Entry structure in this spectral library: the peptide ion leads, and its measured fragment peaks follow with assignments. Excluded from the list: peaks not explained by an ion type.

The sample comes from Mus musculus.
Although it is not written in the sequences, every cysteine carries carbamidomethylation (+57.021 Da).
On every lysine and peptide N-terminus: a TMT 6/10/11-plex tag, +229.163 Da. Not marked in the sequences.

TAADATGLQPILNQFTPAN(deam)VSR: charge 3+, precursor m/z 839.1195
{120.081, 99} <Imm-F>
{141.103, 41} <internal-PA-CO>
{143.118, 84} <internal-GL-CO>
{169.098, 70} <internal-PA>
{171.113, 55} <internal-GL>
{175.120, 147} <y1+>
{183.150, 411} <internal-PI-CO>
{211.145, 239} <internal-PI>
{228.135, 42} <internal-LN>
{230.171, 155} <cleaved tag>
{243.109, 85} <internal-NQ>
{245.125, 52} <y2-NH3+>
{262.151, 75} <y2+>
{284.125, 183} <internal-PAN(deam)>
{303.224, 39} <a1+>
{324.229, 60} <internal-PIL>
{331.219, 97} <b1+>
{339.203, 35} <internal-LQP>
{343.210, 38} <y3-H2O+>
{361.220, 443} <y3+>
{383.193, 62} <internal-PAN(deam)V>
{385.172, 37} <internal-TPAN(deam)>
{402.256, 161} <b2+>
{438.272, 42} <internal-PILN>
{473.293, 185} <b3+>
{476.248, 58} <y4+>
{588.320, 769} <b4+>
{627.310, 75} <y6-NH3+>
{644.338, 351} <y6+>
{659.358, 319} <b5+>
{732.411, 45} <a6+>
{742.394, 48} <b6-H2O+>
{745.386, 173} <y7+>
{760.406, 269} <b6+>
{799.417, 151} <b7-H2O+>
{817.427, 1000} <b7+>
{892.455, 214} <y8+>
{902.516, 147} <a8+>
{930.512, 321} <b8+>
{1003.489, 55} <y9-NH3+>
{1020.513, 66} <y9+>
{1030.575, 60} <a9+>
{1058.570, 276} <b9+>
{1117.532, 56} <y10-NH3+>
{1134.556, 204} <y10+>
{1247.640, 142} <y11+>
{1440.756, 44} <y13-NH3+>
{1457.777, 181} <y13+>
{1458.781, 187} <y13+ isotope>
Conf.: almost certain, 99%